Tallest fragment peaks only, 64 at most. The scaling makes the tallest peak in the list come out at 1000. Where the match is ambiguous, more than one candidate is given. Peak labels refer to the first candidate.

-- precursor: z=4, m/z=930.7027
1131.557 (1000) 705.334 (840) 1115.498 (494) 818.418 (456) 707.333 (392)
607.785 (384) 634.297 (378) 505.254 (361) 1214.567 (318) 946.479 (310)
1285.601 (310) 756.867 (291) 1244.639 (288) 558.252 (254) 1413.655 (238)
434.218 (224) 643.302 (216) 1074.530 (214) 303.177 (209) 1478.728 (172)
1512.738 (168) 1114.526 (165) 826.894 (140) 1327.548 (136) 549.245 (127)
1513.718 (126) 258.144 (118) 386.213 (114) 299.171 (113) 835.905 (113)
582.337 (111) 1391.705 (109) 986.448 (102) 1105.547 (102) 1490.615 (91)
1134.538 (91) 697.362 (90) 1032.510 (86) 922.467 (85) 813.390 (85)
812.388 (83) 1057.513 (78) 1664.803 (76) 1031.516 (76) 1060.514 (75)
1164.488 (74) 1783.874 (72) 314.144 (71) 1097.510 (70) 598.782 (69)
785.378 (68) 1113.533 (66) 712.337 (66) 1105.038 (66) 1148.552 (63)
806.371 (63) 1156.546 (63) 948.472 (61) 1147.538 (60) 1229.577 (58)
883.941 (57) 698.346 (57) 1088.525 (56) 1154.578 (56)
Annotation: y(2) +QR = 303.177 | y(3) +M = 434.218 | y(4) +A = 505.254 | y(5) +E = 634.297 | y(6) +A = 705.334 | y(7) +I = 818.418 | y(8) +Q = 946.479 | y(9) +Q = 1074.530 | y(10) +G = 1131.557 | y(11) +I = 1244.639 | y(12) +F = 1391.705 | y(13) +S = 1478.728 | y(15) +GE = 1664.803 | b(4) = 386.213 | b(6) +PV = 582.337 | b(7) +N[Deamidated] = 697.362 | b(8) +D = 812.388 | b(10) +SS = 986.448 | b(11) +E = 1115.498 | b(11) 2+ = 558.252 | b(12) +V = 1214.567 | b(12) 2+ = 607.785 | b(13) +A = 1285.601 | b(13) 2+ = 643.302 | b(14) +Q = 1413.655 | b(14) 2+ = 707.333 | b(15) +V = 1512.738 | b(15) 2+ = 756.867 | b(16) 2+ +G = 785.378 | b(17) 2+ +T = 835.905 | b(18) +I = 1783.874 | y(9)-NH3 = 1057.513 | y(10)-NH3 = 1114.526 | b(11)-H2O 2+ = 549.245 | b(12)-H2O 2+ = 598.782 | b(17)-H2O 2+ = 826.894 | b(25)-H2O 2+ = 1229.577 | internal-VGT = 258.144 | internal-VAQ = 299.171 | internal-GQQ = 314.144 | b(8) 13C = 813.390
Rank 1: SAARPVN[Deamidated]DSSEVAQVGTISANGESFIGQQIAEAMQR
Match confidence: high
PTMs: deamidation on N7 | Chemical formula: C154H251N47O58S | Theoretical neutral mass: 3718.7857 Da | Backbone bonds with an ion: 26 of 35 | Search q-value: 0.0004 | From protein: Chaperonin GroEL (groEL1, A1B877) | Location: 133-168 | Organism: Paracoccus denitrificans

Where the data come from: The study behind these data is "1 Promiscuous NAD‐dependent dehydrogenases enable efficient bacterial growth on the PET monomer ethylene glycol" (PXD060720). Species: Paracoccus denitrificans SD1. Cell pellets lysed in detergent with heat and sonication, reduced (TCEP), alkylated (iodoacetamide), SP3 cleanup and tryptic digest, C18 desalting; nanoLC C18 reversed-phase, Orbitrap, data-independent acquisition. Sample details: material: cells. Protein digestion was performed with trypsin. Mass spectrometer: Orbitrap Exploris 480. Fragmentation method: HCD.